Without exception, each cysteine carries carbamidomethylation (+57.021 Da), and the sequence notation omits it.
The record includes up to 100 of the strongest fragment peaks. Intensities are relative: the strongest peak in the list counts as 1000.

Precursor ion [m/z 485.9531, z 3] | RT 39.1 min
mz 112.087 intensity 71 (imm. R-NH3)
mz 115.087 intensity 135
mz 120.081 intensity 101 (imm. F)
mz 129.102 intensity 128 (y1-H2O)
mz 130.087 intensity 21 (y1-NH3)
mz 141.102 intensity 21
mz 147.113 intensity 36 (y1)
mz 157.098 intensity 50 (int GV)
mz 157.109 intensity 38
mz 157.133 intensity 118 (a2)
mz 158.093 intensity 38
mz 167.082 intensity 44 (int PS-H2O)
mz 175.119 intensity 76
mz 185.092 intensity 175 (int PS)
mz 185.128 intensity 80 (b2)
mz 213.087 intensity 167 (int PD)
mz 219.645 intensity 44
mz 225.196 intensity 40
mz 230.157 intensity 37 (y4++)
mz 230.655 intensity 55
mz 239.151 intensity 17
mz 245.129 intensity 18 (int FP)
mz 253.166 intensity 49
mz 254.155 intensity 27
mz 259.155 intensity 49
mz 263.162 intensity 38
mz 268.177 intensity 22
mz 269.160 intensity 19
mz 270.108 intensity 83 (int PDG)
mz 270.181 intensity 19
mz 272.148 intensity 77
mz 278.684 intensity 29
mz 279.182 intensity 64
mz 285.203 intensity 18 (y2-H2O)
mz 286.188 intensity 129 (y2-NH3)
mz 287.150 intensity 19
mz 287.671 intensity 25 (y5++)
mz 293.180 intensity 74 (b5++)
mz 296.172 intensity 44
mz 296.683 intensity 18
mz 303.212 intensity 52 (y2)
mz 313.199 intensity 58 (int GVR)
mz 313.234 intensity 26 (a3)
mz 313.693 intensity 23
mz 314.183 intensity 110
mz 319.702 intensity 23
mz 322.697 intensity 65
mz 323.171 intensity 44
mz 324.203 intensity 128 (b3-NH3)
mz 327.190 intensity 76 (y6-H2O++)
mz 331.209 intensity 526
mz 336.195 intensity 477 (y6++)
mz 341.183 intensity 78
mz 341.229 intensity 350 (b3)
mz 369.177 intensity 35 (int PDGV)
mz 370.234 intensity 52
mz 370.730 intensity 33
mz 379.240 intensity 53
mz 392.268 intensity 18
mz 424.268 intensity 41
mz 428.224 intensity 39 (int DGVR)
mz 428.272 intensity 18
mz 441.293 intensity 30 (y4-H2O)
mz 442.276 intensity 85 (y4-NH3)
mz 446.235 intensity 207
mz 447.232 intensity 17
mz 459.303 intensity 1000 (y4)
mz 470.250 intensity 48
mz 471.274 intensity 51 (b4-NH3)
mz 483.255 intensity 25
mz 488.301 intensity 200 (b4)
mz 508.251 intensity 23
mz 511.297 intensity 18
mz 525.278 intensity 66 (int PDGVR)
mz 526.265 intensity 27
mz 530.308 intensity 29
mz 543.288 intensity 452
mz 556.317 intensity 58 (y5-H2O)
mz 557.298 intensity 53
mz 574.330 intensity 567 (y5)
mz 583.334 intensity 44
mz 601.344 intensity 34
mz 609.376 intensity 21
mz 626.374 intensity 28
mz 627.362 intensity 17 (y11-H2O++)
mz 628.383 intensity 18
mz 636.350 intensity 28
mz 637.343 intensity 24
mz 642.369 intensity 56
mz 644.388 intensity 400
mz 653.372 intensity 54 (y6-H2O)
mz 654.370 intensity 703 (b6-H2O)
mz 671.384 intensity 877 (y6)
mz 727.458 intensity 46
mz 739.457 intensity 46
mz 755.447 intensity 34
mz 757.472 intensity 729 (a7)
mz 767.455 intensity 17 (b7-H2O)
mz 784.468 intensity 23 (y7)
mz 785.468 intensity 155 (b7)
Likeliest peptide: ALRFPSLPDGVRK, probability 99%
Formula: C66H110N20O17
Calculated mass: 1454.8358 Da
Precursor error: +1.2 ppm
Intensity explained: 66%
Cleavages seen: 10 of 12
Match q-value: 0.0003
Source protein: Collagen type XI alpha 2 chain (Col11a2, A0ABK0M6S3)
Position in protein: 174-186
Residues the ladder does not order: A1-L2, G10-V11

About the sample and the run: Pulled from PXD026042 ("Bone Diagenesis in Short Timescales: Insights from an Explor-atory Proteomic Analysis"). This one is from Rattus rattus. Experimental condition: material: limb bone; extract: acid-insoluble guanidine hydrochloride extract. Digestion enzyme: trypsin. The measurements were made on Q Exactive HF.